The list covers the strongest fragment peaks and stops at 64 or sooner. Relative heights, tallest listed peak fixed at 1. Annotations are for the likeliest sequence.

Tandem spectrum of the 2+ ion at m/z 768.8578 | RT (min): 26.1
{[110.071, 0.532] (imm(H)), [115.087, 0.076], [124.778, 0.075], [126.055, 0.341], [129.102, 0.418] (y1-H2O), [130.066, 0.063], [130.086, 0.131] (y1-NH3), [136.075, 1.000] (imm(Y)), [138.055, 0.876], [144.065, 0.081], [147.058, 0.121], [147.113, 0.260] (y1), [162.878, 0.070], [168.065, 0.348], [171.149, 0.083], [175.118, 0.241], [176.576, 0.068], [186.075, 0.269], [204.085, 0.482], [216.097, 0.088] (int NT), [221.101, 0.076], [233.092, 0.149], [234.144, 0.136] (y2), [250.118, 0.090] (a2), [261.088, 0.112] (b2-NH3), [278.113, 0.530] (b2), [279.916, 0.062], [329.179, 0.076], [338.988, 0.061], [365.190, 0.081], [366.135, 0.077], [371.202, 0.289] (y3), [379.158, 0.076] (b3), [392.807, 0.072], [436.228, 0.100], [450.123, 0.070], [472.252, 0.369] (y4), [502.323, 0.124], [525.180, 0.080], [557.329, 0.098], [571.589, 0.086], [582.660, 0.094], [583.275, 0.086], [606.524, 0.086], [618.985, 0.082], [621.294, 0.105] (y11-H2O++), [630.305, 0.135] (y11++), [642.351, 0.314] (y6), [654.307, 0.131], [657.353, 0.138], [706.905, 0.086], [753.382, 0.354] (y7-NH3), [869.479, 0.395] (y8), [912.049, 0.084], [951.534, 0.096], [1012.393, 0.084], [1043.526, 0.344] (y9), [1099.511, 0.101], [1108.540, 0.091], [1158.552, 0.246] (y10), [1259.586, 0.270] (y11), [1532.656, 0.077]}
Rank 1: YNTDC(+71.04)VQGLTHSK
Estimated confidence: 99%
Mass error: -1.8 ppm; Explained intensity: 52%; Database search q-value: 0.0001; Protein match: Sodium/potassium-transporting ATPase subunit alpha-3 (ATP1A3, P13637); Position in protein: 45-57; Taxon: Homo sapiens; Observed mass: 1535.701 Da; Order taken from the database: Y1-N2, V6-Q7, G8-L9

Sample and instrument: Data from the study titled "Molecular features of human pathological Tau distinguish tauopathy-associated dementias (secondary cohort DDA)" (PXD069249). Sample: Homo sapiens. Pathological Tau was isolated from post-mortem brain tissue of people with different tauopathies to find disease-specific molecular features. This subset compares progressive supranuclear palsy, corticobasal degeneration and Pick's disease in one brain region (Brodmann area 39). The sample: material: brain tissue, Brodmann area 39; extract: sarkosyl-insoluble fraction; clinical group: Pick's disease. The protease used was trypsin. Mass spectrometer: Q Exactive HF. Fragmentation method: HCD.